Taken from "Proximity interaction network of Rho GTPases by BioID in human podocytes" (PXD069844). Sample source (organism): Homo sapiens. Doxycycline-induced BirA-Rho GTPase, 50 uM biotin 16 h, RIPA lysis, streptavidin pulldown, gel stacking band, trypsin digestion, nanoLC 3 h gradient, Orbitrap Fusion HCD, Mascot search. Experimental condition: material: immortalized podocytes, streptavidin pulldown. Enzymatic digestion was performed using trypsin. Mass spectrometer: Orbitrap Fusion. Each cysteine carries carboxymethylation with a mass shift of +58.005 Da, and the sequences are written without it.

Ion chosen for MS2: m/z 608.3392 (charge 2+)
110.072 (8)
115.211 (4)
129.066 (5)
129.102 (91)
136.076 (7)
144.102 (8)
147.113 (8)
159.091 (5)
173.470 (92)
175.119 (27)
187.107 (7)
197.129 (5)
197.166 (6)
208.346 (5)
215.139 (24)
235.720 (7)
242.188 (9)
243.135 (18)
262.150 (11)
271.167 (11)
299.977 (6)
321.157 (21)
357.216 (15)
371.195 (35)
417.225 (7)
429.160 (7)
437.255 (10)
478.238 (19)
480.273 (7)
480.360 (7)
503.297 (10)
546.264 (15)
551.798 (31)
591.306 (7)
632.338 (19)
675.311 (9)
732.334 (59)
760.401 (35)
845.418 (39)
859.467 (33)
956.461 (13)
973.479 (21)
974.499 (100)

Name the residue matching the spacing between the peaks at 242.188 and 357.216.
Gap of 115.028 observed, consistent with residue mass 115.027 for aspartate (D).

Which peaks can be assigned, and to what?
{"175.12": "y1", "262.15": "y2", "503.30": "y4", "632.34": "y5", "760.40": "y6", "859.47": "y7", "974.50": "y8", "551.80": "y9(2+)", "242.19": "b2", "357.22": "b3"}

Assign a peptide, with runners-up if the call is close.
LKDVQEQLSR (99%)
Probable co-eluting peptide: LEQLGEENQR, 2+, precursor 608.30. Ions: b2 243.14, b3 371.20, y3 417.23, y4 546.26, y5 675.31, y6 732.33, y7 845.42, y8 973.48